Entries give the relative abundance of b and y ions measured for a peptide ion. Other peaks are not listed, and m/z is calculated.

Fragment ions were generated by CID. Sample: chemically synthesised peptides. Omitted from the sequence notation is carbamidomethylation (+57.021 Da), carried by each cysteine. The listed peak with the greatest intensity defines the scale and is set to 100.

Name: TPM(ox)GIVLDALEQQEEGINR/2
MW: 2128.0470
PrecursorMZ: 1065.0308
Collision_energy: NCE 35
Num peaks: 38
346.143 1 b3
402.246 3 y3
403.165 4 b4
459.267 34 y4
516.249 18 b5
588.310 30 y5
608.302 1 y10^2
615.317 21 b6
701.334 3 y12^2
717.353 41 y6
728.401 18 b7
757.876 1 y13^2
807.410 3 y14^2
843.428 34 b8
845.411 43 y7
892.463 3 y16^2
914.465 15 b9
965.981 14 y17^2
973.470 63 y8
1014.507 16 y18^2
1027.549 34 b10
1102.512 100 y9
1156.592 24 b11
1215.596 58 y10
1284.650 19 b12
1286.634 84 y11
1401.661 94 y12
1412.709 16 b13
1514.745 88 y13
1541.752 16 b14
1613.813 66 y14
1670.794 20 b15
1726.897 4 y15
1727.816 5 b16
1783.918 14 y16
1840.900 18 b17
1930.954 2 y17
1954.943 5 b18

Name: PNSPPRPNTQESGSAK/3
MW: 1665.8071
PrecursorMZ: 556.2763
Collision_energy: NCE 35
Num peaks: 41
181.605 1 y4^2
212.103 12 b2
218.150 1 y2
299.135 6 b3
305.182 1 y3
325.174 1 b6^2
353.672 1 y7^2
362.203 1 y4
373.701 1 b7^2
396.188 1 b4
404.196 1 y8^2
430.722 1 b8^2
449.235 3 y5
461.217 1 y9^2
481.246 1 b9^2
493.241 1 b5
509.744 2 y10^2
578.278 2 y6
587.794 2 y11^2
609.797 1 b11^2
636.321 26 y12^2
649.342 1 b6
653.313 1 b12^2
681.823 1 b13^2
684.847 68 y13^2
706.337 1 y7
725.339 1 b14^2
728.363 100 y14^2
746.394 1 b7
760.858 1 b15^2
785.384 34 y15^2
807.384 1 y8
860.437 1 b8
921.427 1 y9
961.485 1 b9
1018.480 1 y10
1089.544 1 b10
1174.581 1 y11
1218.586 1 b11
1271.634 1 y12
1368.687 1 y13

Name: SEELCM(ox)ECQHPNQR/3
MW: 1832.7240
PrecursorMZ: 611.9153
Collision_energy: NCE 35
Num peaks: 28
175.119 1 y1
209.114 1 y3^2
217.082 15 b2
303.178 1 y2
326.170 2 y5^2
346.124 13 b3
390.199 1 y6^2
417.220 1 y3
459.209 16 b4
470.214 8 y7^2
514.273 11 y4
534.736 10 y8^2
619.239 1 b5
651.332 2 y5
660.736 2 b10^2
688.269 67 y10^2
709.263 1 b11^2
744.811 58 y11^2
766.275 4 b6
766.284 4 b12^2
779.391 1 y6
809.332 100 y12^2
873.853 1 y13^2
895.317 1 b7
939.421 1 y7
1068.464 1 y8
1183.406 1 b9
1215.499 1 y9

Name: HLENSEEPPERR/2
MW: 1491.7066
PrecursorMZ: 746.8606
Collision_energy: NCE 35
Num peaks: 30
251.150 11 b2
331.220 12 y2
355.659 1 b6^2
380.193 4 b3
392.209 1 y6^2
420.180 1 b7^2
456.730 1 y7^2
460.263 1 y3
468.707 1 b8^2
494.236 5 b4
500.246 1 y8^2
517.233 1 b9^2
557.268 22 y9^2
557.315 22 y4
581.268 3 b5
621.789 10 y10^2
654.368 100 y5
659.805 4 b11^2
678.331 6 y11^2
710.310 20 b6
783.411 13 y6
839.353 99 b7
912.453 2 y7
936.406 1 b8
999.485 3 y8
1113.528 8 y9
1162.501 21 b10
1242.571 2 y10
1318.602 19 b11
1355.655 1 y11

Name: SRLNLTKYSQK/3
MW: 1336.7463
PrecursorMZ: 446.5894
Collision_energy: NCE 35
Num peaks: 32
138.089 1 y2^2
147.113 13 y1
179.116 1 b3^2
236.137 2 b4^2
244.140 6 b2
263.137 3 y4^2
275.171 4 y2
292.679 4 b5^2
327.184 18 y5^2
343.203 16 b6^2
357.224 5 b3
362.203 22 y3
377.708 15 y6^2
407.251 10 b7^2
471.267 56 b4
488.782 24 b8^2
491.272 4 y8^2
525.267 100 y4
532.298 16 b9^2
547.814 10 y9^2
584.352 63 b5
596.328 35 b10^2
625.864 1 y10^2
653.362 45 y5
685.399 59 b6
754.409 13 y6
813.494 8 b7
867.493 1 y7
976.557 2 b8
981.536 1 y8
1063.589 1 b9
1094.620 1 y9

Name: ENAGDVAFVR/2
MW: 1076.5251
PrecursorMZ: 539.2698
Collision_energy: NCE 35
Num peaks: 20
175.119 11 y1
244.093 7 b2
274.187 29 y2
315.130 4 b3
353.698 1 y6^2
372.151 1 b4
382.208 1 y7^2
417.727 9 y8^2
421.256 59 y3
474.749 2 y9^2
487.178 4 b5
492.293 100 y4
586.247 4 b6
591.361 38 y5
657.284 3 b7
706.388 12 y6
763.410 28 y7
804.352 2 b8
834.447 14 y8
903.421 3 b9

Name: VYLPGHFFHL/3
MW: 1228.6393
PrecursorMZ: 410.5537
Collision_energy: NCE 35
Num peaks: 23
132.102 1 y1
263.139 12 b2
269.161 1 y2
282.152 1 y4^2
334.182 1 b6^2
350.682 1 y5^2
376.223 2 b3
379.193 1 y6^2
416.229 1 y3
427.719 26 y7^2
473.276 1 b4
481.250 1 b8^2
484.261 100 y8^2
530.297 1 b5
549.780 2 b9^2
563.298 1 y4
565.793 17 y9^2
667.356 1 b6
700.357 1 y5
757.378 1 y6
854.431 2 y7
961.493 1 b8
967.515 1 y8

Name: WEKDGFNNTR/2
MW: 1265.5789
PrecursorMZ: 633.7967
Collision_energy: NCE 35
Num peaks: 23
276.167 3 y2
316.129 13 b2
382.174 1 b6^2
390.210 5 y3
412.188 1 y7^2
439.196 1 b7^2
444.224 5 b3
476.236 100 y8^2
496.217 1 b8^2
504.252 14 y4
540.757 17 y9^2
546.741 4 b9^2
559.251 25 b4
616.273 30 b5
651.321 8 y5
708.342 53 y6
763.341 4 b6
823.369 75 y7
877.384 2 b7
951.464 39 y8
991.427 2 b8
1080.507 4 y9
1092.474 3 b9

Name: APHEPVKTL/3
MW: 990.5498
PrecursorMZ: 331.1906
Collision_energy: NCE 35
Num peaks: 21
132.102 2 y1
153.582 1 b3^2
169.097 1 b2
218.103 14 b4^2
233.150 3 y2
266.629 3 b5^2
279.186 17 y5^2
306.156 4 b3
316.164 19 b6^2
343.708 1 y6^2
361.245 8 y3
380.211 1 b7^2
412.237 8 y7^2
430.735 7 b8^2
435.199 4 b4
460.313 1 y4
460.764 100 y8^2
532.251 1 b5
557.366 10 y5
631.320 1 b6
686.408 1 y6

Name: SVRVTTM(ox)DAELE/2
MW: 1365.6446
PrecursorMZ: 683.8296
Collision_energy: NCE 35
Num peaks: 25
261.145 22 y2
343.209 4 b3
390.187 3 y3
396.208 1 b7^2
442.277 4 b4
453.721 2 b8^2
461.224 2 y4
489.240 7 b9^2
543.325 8 b5
553.761 58 b10^2
576.251 4 y5
590.779 1 y10^2
610.303 100 b11^2
640.314 1 y11^2
644.373 4 b6
723.287 2 y6
791.408 11 b7
824.334 4 y7
906.435 5 b8
925.382 2 y8
977.472 14 b9
1024.450 3 y9
1106.515 71 b10
1180.551 1 y10
1219.599 6 b11

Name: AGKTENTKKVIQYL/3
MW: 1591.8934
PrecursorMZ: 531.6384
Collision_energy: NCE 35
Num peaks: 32
244.129 1 b5^2
257.161 2 b3
295.165 28 y2
301.151 1 b6^2
351.674 2 b7^2
358.208 2 b4
382.239 1 y6^2
423.224 3 y3
446.287 2 y7^2
479.769 6 b9^2
487.251 6 b5
536.308 1 y4
553.832 6 y9^2
585.846 29 b11^2
601.294 4 b6
618.353 3 y10^2
635.376 1 y5
649.875 100 b12^2
668.877 16 y11^2
702.342 4 b7
731.407 56 b13^2
732.925 10 y12^2
761.435 7 y13^2
763.471 4 y6
830.437 3 b8
891.566 1 y7
958.532 1 b9
992.614 1 y8
1057.600 1 b10
1106.657 1 y9
1170.684 1 b11
1235.699 1 y10

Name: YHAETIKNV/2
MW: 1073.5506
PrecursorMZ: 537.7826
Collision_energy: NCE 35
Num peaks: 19
232.129 18 y2
237.158 1 y4^2
301.130 100 b2
352.203 1 y6^2
360.224 15 y3
372.167 20 b3
422.222 8 b7^2
456.251 38 y8^2
473.308 7 y4
479.243 22 b8^2
501.209 11 b4
574.356 10 y5
602.257 7 b5
703.398 16 y6
715.341 49 b6
774.436 96 y7
843.436 38 b7
911.495 1 y8
957.479 1 b8

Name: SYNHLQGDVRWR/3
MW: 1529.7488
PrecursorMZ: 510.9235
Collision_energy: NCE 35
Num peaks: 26
175.119 1 y1
181.103 1 y2^2
251.103 2 b2
259.153 1 y3^2
308.688 100 y4^2
361.198 2 y2
365.146 1 b3
366.201 1 y5^2
372.177 1 b6^2
394.712 1 y6^2
400.688 1 b7^2
458.741 4 y7^2
502.204 5 b4
515.283 1 y8^2
517.299 1 y3
583.812 10 y9^2
615.289 3 b5
616.368 2 y4
640.834 19 y10^2
722.366 1 y11^2
731.395 1 y5
743.347 1 b6
788.416 1 y6
800.369 1 b7
915.396 26 b8
916.475 11 y7